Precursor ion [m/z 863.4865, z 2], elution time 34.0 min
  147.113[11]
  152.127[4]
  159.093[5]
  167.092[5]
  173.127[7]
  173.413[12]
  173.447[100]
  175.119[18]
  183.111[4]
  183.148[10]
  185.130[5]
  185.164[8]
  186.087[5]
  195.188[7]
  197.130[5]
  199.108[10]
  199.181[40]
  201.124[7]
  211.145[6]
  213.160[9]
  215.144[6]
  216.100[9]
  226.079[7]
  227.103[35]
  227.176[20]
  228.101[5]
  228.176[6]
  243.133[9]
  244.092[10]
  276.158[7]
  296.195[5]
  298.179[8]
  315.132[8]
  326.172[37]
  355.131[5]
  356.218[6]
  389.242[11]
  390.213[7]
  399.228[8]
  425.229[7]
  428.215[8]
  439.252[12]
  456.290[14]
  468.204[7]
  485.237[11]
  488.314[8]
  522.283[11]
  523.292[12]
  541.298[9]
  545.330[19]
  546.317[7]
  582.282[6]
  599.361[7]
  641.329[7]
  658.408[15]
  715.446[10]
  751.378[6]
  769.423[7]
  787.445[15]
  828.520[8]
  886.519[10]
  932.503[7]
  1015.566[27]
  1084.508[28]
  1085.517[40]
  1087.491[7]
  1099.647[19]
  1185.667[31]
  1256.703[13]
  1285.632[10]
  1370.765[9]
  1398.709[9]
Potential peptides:
  IIENAGIEVELGVLEK [0.99]
PTMs: none; Molecular formula: C77H132N18O26; Precursor mass error: +1.4 ppm; Share of listed intensity explained: 31%; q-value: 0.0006; Source protein: Riboflavin biosynthesis protein RibD (ribD, D5RAX3); Protein positions: 117-132; Organism: Fusobacterium nucleatum; Precursor neutral mass: 1724.958 Da; Order taken from the database: G6-I7
Peak annotations: 147.113 -> y1 | 199.181 -> a2 | 227.176 -> b2 | 276.158 -> y2 | 315.132 -> internal ENA | 356.218 -> b3 | 389.242 -> y3 | 428.215 -> internal IENA | 488.314 -> y4 | 523.292 -> b5-H2O | 541.298 -> b5 | 545.330 -> y5 | 658.408 -> y6 | 787.445 -> y7 | 886.519 -> y8 | 1015.566 -> y9 | 1185.667 -> y11 | 1256.703 -> y12 | 1370.765 -> y13

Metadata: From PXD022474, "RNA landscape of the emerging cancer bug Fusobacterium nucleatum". The sample originates from Fusobacterium nucleatum subsp. nucleatum ATCC 23726. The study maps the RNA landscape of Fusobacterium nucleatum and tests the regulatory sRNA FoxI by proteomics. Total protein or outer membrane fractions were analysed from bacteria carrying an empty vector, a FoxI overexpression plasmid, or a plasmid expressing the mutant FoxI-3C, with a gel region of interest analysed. Digestion protease: trypsin. Precursors were fragmented using HCD; instrument: Orbitrap Fusion.